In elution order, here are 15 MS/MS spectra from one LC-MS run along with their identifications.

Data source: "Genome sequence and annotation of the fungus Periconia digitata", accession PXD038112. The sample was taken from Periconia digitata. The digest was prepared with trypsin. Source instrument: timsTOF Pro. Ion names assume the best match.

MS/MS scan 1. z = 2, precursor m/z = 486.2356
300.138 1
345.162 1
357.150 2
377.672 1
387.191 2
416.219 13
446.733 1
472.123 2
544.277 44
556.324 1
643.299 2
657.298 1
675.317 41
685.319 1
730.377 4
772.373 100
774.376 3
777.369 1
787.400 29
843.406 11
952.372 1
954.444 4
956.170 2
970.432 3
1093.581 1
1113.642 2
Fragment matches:
416.22: y4
544.28: y6
675.32: y7
772.37: y8
843.41: y9
Matches: {"GAAPMGAPGSR": "near certain, 99%"}
Precursor mass error: -9.1 ppm

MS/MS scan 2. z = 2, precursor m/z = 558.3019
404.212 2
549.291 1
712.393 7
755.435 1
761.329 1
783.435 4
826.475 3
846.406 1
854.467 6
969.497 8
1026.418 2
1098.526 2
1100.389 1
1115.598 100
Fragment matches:
404.21: y4
846.41: y8
712.39: b6
783.44: b7
854.47: b8
969.50: b9
755.44: a7
826.48: a8
549.29: p-H2O++
1115.60: p
Matches: {"LRAELEAADK": "near certain, 99%"}
Precursor mass error: -8.1 ppm

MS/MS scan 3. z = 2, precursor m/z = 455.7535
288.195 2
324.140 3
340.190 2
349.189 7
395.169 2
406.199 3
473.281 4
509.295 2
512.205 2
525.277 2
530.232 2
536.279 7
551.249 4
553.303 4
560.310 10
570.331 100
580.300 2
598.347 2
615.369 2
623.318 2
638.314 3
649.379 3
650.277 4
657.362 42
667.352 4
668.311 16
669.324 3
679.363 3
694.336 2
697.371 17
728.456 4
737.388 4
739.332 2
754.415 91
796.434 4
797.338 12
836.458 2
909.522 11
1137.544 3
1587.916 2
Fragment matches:
473.28: y4
570.33: y5
657.36: y6
754.42: y7
553.30: y5-NH3
737.39: y7-NH3
836.46: y8-NH3
Matches: {"GVPSPGQIR": "near certain, 99%"}
Precursor mass error: -11.8 ppm

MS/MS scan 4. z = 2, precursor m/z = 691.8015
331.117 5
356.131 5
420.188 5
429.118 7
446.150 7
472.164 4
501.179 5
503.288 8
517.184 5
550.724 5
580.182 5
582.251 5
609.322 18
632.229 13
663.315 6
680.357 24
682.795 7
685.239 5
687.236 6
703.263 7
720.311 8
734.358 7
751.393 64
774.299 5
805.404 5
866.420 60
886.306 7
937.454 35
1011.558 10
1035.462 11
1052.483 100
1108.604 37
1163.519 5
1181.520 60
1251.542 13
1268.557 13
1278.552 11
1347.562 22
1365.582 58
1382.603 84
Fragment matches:
609.32: y5
680.36: y6
751.39: y7
866.42: y8
937.45: y9
1052.48: y10
1181.52: y11
1268.56: y12
331.12: b3
446.15: b4
517.18: b5
734.36: y7-NH3
1035.46: y10-NH3
1163.52: y11-H2O
582.25: y11-H2O++
1251.54: y12-NH3
429.12: b4-NH3
685.24: b7-H2O
886.31: b9-NH3
682.80: p-H2O++
1382.60: p
Matches: {"NSEDADAAEYAVK": "near certain, 99%"}
Precursor mass error: -8.2 ppm

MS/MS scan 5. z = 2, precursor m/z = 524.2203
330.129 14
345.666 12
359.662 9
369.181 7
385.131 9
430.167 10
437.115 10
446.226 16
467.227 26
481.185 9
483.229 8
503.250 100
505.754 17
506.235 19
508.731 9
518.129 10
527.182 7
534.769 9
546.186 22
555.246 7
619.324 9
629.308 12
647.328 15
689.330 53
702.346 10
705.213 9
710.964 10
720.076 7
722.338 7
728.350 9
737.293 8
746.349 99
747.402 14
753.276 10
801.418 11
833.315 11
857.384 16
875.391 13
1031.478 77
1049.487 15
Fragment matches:
503.25: y5
689.33: y6
746.35: y7
875.39: y8
728.35: y7-H2O
857.38: y8-H2O
527.18: b5-H2O
Matches: {"GDEGWGVDGR": "very likely, 90%"}
Precursor mass error: -15.0 ppm

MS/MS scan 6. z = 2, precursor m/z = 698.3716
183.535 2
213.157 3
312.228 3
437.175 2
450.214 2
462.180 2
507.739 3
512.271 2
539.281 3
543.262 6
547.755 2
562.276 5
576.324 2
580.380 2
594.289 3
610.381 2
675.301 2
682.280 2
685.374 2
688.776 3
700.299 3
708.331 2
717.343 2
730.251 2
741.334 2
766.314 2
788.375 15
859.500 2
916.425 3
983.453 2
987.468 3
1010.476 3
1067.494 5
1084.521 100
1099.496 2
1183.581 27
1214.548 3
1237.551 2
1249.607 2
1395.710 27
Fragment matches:
562.28: y6
788.38: y8
916.43: y9
987.47: y10
1084.52: y11
1183.58: y12
213.16: b2
312.23: b3
450.21: y9-NH3++
1067.49: y11-NH3
Matches: {"VLVPAQPEGGETKA": "very likely, 90%"}
Precursor mass error: -8.5 ppm

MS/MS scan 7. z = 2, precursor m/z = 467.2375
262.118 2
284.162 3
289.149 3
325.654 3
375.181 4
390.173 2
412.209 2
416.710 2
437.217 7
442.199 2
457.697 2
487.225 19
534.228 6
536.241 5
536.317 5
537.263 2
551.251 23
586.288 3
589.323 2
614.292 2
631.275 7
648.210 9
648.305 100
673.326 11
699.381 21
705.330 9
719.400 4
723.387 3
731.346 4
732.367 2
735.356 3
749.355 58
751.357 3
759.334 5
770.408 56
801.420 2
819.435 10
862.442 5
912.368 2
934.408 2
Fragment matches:
437.22: y3
551.25: y4
648.31: y5
749.36: y6
375.18: y6++
862.44: y7
534.23: y4-NH3
631.28: y5-NH3
731.35: y6-H2O
262.12: internal NF
Matches: {"ALTPNFDR": "near certain, 99%"}
Precursor mass error: -11.9 ppm

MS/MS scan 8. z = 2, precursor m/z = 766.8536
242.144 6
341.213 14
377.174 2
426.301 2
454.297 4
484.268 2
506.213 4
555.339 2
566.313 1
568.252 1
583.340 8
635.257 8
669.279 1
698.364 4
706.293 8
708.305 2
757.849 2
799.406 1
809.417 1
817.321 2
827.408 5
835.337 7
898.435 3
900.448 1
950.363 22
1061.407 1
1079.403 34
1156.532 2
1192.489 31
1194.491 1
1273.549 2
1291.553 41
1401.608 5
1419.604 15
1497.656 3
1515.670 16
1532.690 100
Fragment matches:
377.17: y3
506.21: y4
635.26: y5
706.29: y6
835.34: y7
950.36: y8
1079.40: y9
1192.49: y10
1291.55: y11
1419.60: y12
242.14: b2
341.21: b3
454.30: b4
583.34: b5
698.36: b6
827.41: b7
898.44: b8
1156.53: b10
817.32: y7-H2O
1061.41: y9-H2O
1273.55: y11-H2O
1401.61: y12-H2O
566.31: b5-NH3
426.30: a4
757.85: p-H2O++
1532.69: p
Matches: {"IQVLEDEAEESDR": "near certain, 99%"}
Precursor mass error: -4.9 ppm

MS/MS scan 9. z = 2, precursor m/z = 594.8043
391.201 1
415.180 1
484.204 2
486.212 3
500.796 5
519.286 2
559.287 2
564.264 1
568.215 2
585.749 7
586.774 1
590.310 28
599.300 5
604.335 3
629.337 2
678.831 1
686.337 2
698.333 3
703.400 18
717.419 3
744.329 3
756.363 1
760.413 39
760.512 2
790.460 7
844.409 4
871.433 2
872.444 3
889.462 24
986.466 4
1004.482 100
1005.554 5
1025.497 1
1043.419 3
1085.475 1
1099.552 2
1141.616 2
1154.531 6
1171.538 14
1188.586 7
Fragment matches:
590.31: y6
703.40: y7
760.41: y8
889.46: y9
1004.48: y10
559.29: y11++
486.21: b5
599.30: b6
686.34: b7
871.43: y9-H2O
872.44: y9-NH3
986.47: y10-H2O
1099.55: y11-H2O
415.18: internal IDEG
Matches: {"AIDEGLSLEGGK": "near certain, 99%"}
Precursor mass error: -7.8 ppm

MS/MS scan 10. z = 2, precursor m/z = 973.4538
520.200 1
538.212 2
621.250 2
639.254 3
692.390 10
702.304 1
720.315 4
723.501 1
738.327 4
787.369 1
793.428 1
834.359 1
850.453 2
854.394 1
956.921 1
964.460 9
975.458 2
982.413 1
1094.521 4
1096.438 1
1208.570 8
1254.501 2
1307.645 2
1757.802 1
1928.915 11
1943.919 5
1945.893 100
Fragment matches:
692.39: y6
793.43: y7
850.45: y8
1094.52: y10
1208.57: y11
1307.65: y12
1757.80: y16
538.21: b5
639.25: b6
738.33: b7
1096.44: b10
1254.50: b12
520.20: b5-H2O
621.25: b6-H2O
720.32: b7-H2O
834.36: b8-H2O
964.46: p-H2O++
1945.89: p
Matches: {"TSGEYTVNEDGTPAYITK": "very likely, 90%"}
Precursor mass error: -1.1 ppm

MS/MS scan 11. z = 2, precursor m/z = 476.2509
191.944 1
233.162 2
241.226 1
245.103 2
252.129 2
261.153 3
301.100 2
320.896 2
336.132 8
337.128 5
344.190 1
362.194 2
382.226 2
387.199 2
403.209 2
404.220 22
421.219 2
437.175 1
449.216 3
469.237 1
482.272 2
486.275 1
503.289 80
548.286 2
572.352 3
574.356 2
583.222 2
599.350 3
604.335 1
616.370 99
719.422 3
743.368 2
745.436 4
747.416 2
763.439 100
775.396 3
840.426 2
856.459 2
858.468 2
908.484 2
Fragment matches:
404.22: y3
503.29: y4
616.37: y5
763.44: y6
382.23: y6++
336.13: b3
449.22: b4
548.29: b5
387.20: y3-NH3
599.35: y5-NH3
745.44: y6-H2O
421.22: a4
Matches: {"GMFLVTQR": "near certain, 99%"}
Precursor mass error: -14.2 ppm

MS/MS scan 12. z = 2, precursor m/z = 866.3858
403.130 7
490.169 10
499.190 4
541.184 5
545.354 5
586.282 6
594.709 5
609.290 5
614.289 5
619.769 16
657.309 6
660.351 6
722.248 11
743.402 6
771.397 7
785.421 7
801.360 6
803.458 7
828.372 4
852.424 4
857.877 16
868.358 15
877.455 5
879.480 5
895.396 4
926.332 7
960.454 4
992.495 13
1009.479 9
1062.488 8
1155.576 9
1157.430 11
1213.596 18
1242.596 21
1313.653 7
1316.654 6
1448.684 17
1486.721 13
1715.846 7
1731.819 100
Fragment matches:
545.35: y5
992.50: y9
1155.58: y10
1242.60: y11
1313.65: y12
657.31: y12++
490.17: b5
926.33: b9
722.25: b7-H2O
857.88: p-NH3++
Matches: {"SDTDASYDAC[Carbamidomethyl]TTALLK": "very likely, 90%"}
Precursor mass error: -5.7 ppm

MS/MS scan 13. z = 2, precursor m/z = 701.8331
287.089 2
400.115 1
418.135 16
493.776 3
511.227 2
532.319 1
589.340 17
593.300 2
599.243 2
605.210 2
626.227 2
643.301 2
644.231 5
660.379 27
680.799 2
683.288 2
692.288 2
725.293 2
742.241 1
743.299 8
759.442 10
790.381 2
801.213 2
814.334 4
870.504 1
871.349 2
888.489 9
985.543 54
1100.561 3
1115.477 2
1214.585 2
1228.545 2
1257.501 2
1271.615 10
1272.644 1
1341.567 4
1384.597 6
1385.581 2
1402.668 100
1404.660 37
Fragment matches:
532.32: y4
589.34: y5
660.38: y6
759.44: y7
888.49: y8
985.54: y9
1100.56: y10
1214.59: y12
1271.62: y13
418.14: b5
644.23: b7
743.30: b8
814.33: b9
871.35: b10
1115.48: b12
1228.55: b13
626.23: b7-H2O
725.29: b8-H2O
1402.67: p
Matches: {"MGGGDPEVAGPFIR": "near certain, 99%"}
Precursor mass error: -13.8 ppm

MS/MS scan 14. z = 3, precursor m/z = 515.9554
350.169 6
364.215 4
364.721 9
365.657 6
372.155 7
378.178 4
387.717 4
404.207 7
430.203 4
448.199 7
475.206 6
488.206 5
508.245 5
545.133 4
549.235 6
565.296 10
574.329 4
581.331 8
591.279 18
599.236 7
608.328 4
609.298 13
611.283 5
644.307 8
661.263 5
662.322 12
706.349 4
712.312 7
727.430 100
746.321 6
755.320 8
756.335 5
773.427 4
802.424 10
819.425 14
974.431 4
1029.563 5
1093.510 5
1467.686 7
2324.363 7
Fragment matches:
404.21: y4
727.43: y7
364.22: y7++
508.25: b4
609.30: b5
706.35: b6
819.43: b7
1029.56: b9
591.28: b5-H2O
802.42: b7-NH3
773.43: p++
Matches: {"ELQHTPIPLLGAEK": "very likely, 90%"}
Precursor mass error: -7.7 ppm

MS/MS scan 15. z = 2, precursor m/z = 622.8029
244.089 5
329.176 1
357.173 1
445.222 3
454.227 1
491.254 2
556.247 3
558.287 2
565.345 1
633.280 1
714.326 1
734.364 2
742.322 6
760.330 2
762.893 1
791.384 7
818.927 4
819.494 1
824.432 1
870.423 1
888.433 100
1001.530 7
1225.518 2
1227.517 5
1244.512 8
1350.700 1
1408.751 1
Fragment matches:
734.36: y5
791.38: y6
888.43: y7
1001.53: y8
244.09: b3
357.17: b4
454.23: b5
870.42: y7-H2O
556.25: internal PGSQW
Matches: {"DGAIPGSQWWK": "very likely, 90%"}
Precursor mass error: -5.9 ppm